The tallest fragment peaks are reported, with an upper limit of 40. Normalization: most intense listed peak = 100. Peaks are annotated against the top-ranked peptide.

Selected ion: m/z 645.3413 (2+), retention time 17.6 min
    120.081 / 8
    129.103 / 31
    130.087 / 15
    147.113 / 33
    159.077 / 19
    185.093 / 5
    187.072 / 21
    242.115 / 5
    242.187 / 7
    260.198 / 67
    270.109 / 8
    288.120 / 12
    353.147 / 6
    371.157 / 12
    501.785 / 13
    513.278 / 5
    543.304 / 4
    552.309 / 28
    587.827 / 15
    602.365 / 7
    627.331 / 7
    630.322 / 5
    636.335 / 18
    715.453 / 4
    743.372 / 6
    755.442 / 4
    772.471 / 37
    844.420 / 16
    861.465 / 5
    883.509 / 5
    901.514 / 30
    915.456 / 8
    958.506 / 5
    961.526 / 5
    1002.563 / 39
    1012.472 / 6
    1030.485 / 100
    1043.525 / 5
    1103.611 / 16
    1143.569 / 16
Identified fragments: 147.113 is y1 +K; 260.198 is y2 +L; 602.365 is y5 +RAD; 715.453 is y6 +L; 772.471 is y7 +G; 901.514 is y8 +E; 1002.563 is y9 +T; 501.785 is y9^2; 1103.611 is y10 +T; 552.309 is y10^2; 587.827 is y11^2 +A; 187.072 is b2 +DA; 288.120 is b3 +T; 844.420 is b8; 915.456 is b9 +A; 1030.485 is b10 +D; 1143.569 is b11 +L; 129.103 is y1-H2O; 130.087 is y1-NH3; 242.187 is y2-H2O; 755.442 is y7-NH3; 883.509 is y8-H2O; 543.304 is y10-H2O^2; 270.109 is b3-H2O; 371.157 is b4-H2O; 1012.472 is b10-H2O; 159.077 is a2; 636.335 is parent-H2O^2
First choice: DATTEGLRADLK [99%]
Modified residues: none; Formula: C53H92N16O21; Precursor mass error: +4.5 ppm; Share of listed intensity explained: 90%; Backbone bonds with an ion: 11 of 11; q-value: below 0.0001; Protein: Glyceraldehyde-3-phosphate dehydrogenase (gap-1, Q72EL3); Location: 254-265; Species: Nitratidesulfovibrio vulgaris; Residues the ladder does not order: none

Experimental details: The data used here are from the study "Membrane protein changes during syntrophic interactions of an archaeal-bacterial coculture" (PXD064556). Organisms in this study: Nitratidesulfovibrio vulgaris str. Hildenborough and Methanococcus maripaludis S2. Digested with trypsin. Setup: Orbitrap Exploris 480, HCD.